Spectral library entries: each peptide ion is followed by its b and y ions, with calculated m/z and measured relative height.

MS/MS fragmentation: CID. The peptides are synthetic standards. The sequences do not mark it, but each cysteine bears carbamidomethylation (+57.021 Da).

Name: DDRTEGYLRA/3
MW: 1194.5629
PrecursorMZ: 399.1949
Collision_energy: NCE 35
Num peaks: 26
180.12 31 y3^2
194.08 13 b3^2
231.06 97 b2
244.61 20 b4^2
246.16 119 y2
261.66 179 y4^2
290.17 330 y5^2
309.13 381 b5^2
337.64 152 b6^2
354.69 72 y6^2
359.24 999 y3
387.16 382 b3
405.21 88 y7^2
419.17 226 b7^2
475.71 34 b8^2
483.26 310 y8^2
488.21 86 b4
522.30 193 y4
540.78 47 y9^2
553.76 90 b9^2
579.32 566 y5
617.25 302 b5
674.27 116 b6
708.37 16 y6
809.42 1 y7
837.34 26 b7

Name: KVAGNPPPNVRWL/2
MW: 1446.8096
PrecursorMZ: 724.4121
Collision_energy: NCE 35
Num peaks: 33
228.17 8 b2
284.17 1 b6^2
299.21 11 b3
318.18 5 y2
356.23 18 b4
381.22 6 b8^2
392.73 9 y6^2
438.24 2 b9^2
441.25 35 y7^2
470.27 69 b5
474.28 33 y3
489.78 164 y8^2
565.83 90 b11^2
567.32 66 b6
573.35 23 y4
575.31 11 y10^2
610.83 10 y11^2
658.86 114 b12^2
660.36 46 y12^2
664.38 13 b7
687.39 11 y5
761.43 10 b8
784.45 47 y6
875.47 13 b9
881.50 202 y7
974.54 18 b10
978.55 999 y8
1092.59 44 y9
1130.64 4 b11
1149.62 57 y10
1220.65 103 y11
1316.72 1 b12
1319.72 48 y12

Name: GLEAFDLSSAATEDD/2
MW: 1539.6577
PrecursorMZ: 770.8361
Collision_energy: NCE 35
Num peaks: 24
249.07 64 y2
300.16 39 b3
371.19 111 b4
378.11 88 y3
479.16 302 y4
518.26 482 b5
550.20 330 y5
621.24 195 y6
633.29 136 b6
708.27 589 y7
746.37 863 b7
795.30 724 y8
833.40 457 b8
908.38 193 y9
920.44 192 b9
991.47 235 b10
1023.41 999 y10
1062.51 407 b11
1163.56 96 b12
1170.48 105 y11
1241.52 79 y12
1292.60 103 b13
1370.56 4 y13
1407.63 13 b14

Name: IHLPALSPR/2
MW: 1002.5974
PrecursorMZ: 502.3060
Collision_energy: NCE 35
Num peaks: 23
175.12 6 y1
231.15 1 b4^2
251.15 392 b2
266.67 1 b5^2
272.17 10 y5^2
272.17 10 y2
320.69 3 y6^2
359.20 21 y3
364.23 745 b3
366.72 2 b7^2
377.23 15 y7^2
415.25 1 b8^2
445.76 171 y8^2
461.29 2 b4
472.29 14 y4
532.32 7 b5
543.32 11 y5
640.38 999 y6
645.41 25 b6
732.44 7 b7
753.46 561 y7
829.49 2 b8
890.52 4 y8

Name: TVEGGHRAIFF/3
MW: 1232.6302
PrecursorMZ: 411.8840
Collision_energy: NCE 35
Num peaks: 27
166.09 82 y1
201.12 131 b2
291.14 2 b6^2
313.15 71 y2
327.19 2 y5^2
330.17 7 b3
369.19 8 b7^2
387.19 3 b4
395.72 8 y6^2
404.71 9 b8^2
424.23 4 y7^2
426.24 19 y3
444.21 2 b5
452.74 53 y8^2
461.25 139 b9^2
497.28 3 y4
517.26 999 y9^2
534.78 450 b10^2
566.80 159 y10^2
581.27 2 b6
653.38 6 y5
737.37 1 b7
790.44 1 y6
808.41 1 b8
847.46 1 y7
904.48 1 y8
921.49 3 b9

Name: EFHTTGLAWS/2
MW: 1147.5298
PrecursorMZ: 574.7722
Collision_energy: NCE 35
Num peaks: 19
277.12 5 b2
292.13 214 y2
363.17 76 y3
414.18 16 b3
429.21 16 b8^2
436.72 1 y8^2
476.25 6 y4
510.25 3 y9^2
515.22 18 b4
522.25 999 b9^2
533.27 17 y5
616.27 15 b5
634.32 12 y6
673.29 9 b6
735.37 13 y7
786.38 192 b7
857.42 541 b8
872.43 9 y8
1043.49 28 b9

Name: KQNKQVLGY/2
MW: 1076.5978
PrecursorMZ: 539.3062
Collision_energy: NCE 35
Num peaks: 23
182.08 366 y1
239.10 147 y2
250.15 36 b4^2
257.16 39 b2
314.18 5 b5^2
352.19 90 y3
354.21 117 y6^2
363.72 43 b6^2
371.20 151 b3
411.23 161 y7^2
420.26 208 b7^2
448.77 999 b8^2
451.26 83 y4
475.26 195 y8^2
499.30 292 b4
579.31 116 y5
627.36 64 b5
707.41 85 y6
726.43 105 b6
821.45 78 y7
839.51 95 b7
896.53 180 b8
949.51 104 y8

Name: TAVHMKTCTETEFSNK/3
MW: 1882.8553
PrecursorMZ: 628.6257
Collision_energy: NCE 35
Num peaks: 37
248.13 9 y4^2
261.16 38 y2
272.16 51 b3
348.19 62 y3
363.18 14 y6^2
385.20 27 b7^2
409.22 98 b4
465.22 54 b8^2
478.22 29 y8^2
495.26 190 y4
515.74 134 b9^2
540.26 139 b5
558.24 57 y9^2
580.27 153 b10^2
608.76 123 y10^2
624.30 2 y5
668.35 92 b6
672.81 137 y11^2
695.31 65 b12^2
725.35 320 y6
738.33 574 y12^2
768.84 47 b13^2
769.40 62 b7
806.86 999 y13^2
812.36 42 b14^2
854.39 102 y7
856.39 352 y14^2
891.91 7 y15^2
929.43 18 b8
955.44 118 y8
1030.48 34 b9
1115.47 24 y9
1159.52 24 b10
1216.52 41 y10
1260.57 6 b11
1344.61 21 y11
1475.65 2 y12

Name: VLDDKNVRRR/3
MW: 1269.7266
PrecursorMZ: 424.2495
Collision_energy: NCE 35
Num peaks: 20
166.11 1 y2^2
175.12 31 y1
213.16 61 b2
286.16 1 b5^2
328.19 50 b3
331.22 9 y2
350.72 7 y5^2
392.71 10 b7^2
414.77 111 y6^2
443.21 13 b4
472.28 163 y7^2
487.32 11 y3
529.79 999 y8^2
548.81 57 b9^2
571.31 3 b5
586.34 143 y9^2
586.39 143 y4
685.35 1 b6
700.43 1 y5
784.42 2 b7

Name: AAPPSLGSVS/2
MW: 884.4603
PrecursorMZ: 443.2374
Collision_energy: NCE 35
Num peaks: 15
143.08 30 b2
205.12 55 y2
240.13 18 b3
292.15 21 y3
337.19 94 b4
349.17 733 y4
424.22 187 b5
462.26 172 y5
537.30 999 b6
549.29 112 y6
594.32 55 b7
646.34 57 y7
681.36 113 b8
743.39 103 y8
780.43 404 b9

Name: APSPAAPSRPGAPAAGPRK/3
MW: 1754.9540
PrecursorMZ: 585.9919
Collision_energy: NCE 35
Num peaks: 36
169.10 12 b2
229.15 3 y4^2
256.13 90 b3
300.18 7 y6^2
303.21 6 y2
348.71 34 y7^2
353.18 19 b4
384.23 14 y8^2
400.27 34 y3
418.22 9 b9^2
424.22 39 b5
457.29 20 y4
461.27 11 y10^2
495.26 97 b6
495.26 97 b11^2
528.33 65 y5
579.31 210 b13^2
599.36 18 y6
614.83 16 b14^2
631.36 731 y13^2
650.34 16 b15^2
666.88 292 y14^2
678.85 32 b16^2
696.42 29 y7
702.40 115 y15^2
727.38 19 b17^2
750.92 999 y16^2
767.45 13 y8
794.44 769 y17^2
805.43 34 b18^2
824.47 6 y9
921.53 13 y10
932.49 1 b10
989.52 1 b11
1060.55 5 b12
1164.66 1 y12

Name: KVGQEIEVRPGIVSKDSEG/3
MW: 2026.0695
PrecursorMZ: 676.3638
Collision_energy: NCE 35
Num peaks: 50
205.08 3 y2
207.13 1 b4^2
228.17 20 b2
268.12 17 y5^2
285.19 20 b3
292.11 17 y3
328.19 7 b6^2
361.17 7 y7^2
407.14 14 y4
413.25 15 b4
442.25 22 b8^2
446.22 5 y9^2
494.75 30 y10^2
520.30 166 b9^2
535.24 39 y5
542.29 46 b5
572.80 45 y11^2
622.27 592 y6
622.34 592 y12^2
653.88 168 b12^2
655.38 62 b6
686.86 59 y13^2
703.41 251 b13^2
721.34 44 y7
743.40 204 y14^2
746.93 163 b14^2
784.42 259 b7
807.92 185 y15^2
810.98 178 b15^2
834.42 18 y8
868.49 238 b16^2
871.95 28 y16^2
883.49 54 b8
891.44 116 y9
900.46 999 y17^2
912.00 85 b17^2
949.99 728 y18^2
976.53 10 b18^2
988.49 136 y10
1039.59 24 b9
1136.64 1 b10
1144.60 34 y11
1193.66 1 b11
1243.66 29 y12
1306.75 3 b12
1372.71 26 y13
1405.82 1 b13
1485.79 10 y14
1492.85 5 b14
1614.83 3 y15

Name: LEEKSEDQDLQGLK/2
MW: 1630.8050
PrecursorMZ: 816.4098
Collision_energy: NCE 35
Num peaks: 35
243.13 51 b2
260.20 7 y2
317.22 105 y3
372.18 72 b3
401.23 15 y7^2
416.19 10 b7^2
445.28 77 y4
500.27 67 b4
523.26 14 y9^2
537.73 6 b9^2
558.36 345 y5
587.30 90 b5
594.27 24 b10^2
630.83 309 y11^2
658.30 12 b11^2
673.39 122 y6
686.82 549 b12^2
695.35 980 y12^2
716.35 116 b6
743.36 41 b13^2
759.87 72 y13^2
801.45 813 y7
831.37 510 b7
916.47 274 y8
959.43 30 b8
1045.52 264 y9
1074.46 307 b9
1132.55 999 y10
1187.54 114 b10
1260.64 111 y11
1315.60 82 b11
1372.62 38 b12
1389.69 55 y12
1485.71 80 b13
1518.73 2 y13